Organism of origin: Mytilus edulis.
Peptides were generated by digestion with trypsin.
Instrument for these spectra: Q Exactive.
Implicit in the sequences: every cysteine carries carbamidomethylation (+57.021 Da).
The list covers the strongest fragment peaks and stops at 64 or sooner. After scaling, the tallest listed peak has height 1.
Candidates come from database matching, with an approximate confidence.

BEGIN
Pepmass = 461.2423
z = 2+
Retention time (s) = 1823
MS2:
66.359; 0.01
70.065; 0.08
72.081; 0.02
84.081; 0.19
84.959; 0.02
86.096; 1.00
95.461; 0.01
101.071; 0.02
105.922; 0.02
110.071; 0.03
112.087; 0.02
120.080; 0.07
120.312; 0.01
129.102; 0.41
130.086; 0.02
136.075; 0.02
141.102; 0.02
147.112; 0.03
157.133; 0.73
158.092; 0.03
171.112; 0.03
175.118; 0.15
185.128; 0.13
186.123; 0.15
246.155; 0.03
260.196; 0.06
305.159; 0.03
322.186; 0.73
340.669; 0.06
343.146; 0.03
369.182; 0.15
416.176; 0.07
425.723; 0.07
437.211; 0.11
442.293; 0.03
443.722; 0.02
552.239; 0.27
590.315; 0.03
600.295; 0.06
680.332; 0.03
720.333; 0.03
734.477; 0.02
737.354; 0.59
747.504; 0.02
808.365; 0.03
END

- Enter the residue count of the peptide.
  A total of 8 residues.

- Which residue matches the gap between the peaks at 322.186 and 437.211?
  The step is 115.025; aspartate (D) has residue mass 115.027 and matches it.

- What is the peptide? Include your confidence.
  ALGKDDFR (99%)

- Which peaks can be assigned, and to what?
  imm K-NH3 84.08
imm L/I 86.10
imm R-NH3 112.09
imm F 120.08
a_2 157.13
y_1-NH3 158.09
int(LG) 171.11
y_1 175.12
b_2 185.13
int(GK) 186.12
y_2-NH3 305.16
y_2 322.19
y_5++ 340.67
y_6++ 369.18
int(GKDD) 416.18
y_7++ 425.72
y_3 437.21
y_4 552.24
b_6 600.30
y_5 680.33
y_6-NH3 720.33
y_6 737.35

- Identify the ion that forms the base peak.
  The peak at m/z 86.096 comes from imm L/I, that is, the immonium ion of leucine or isoleucine.

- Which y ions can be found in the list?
  y1, y2, y3, y4, y5, y6 and y7.

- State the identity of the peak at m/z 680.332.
  The ion at m/z 680.332 is y_5, corresponding to the last 5 residues (KDDFR), charge 1+.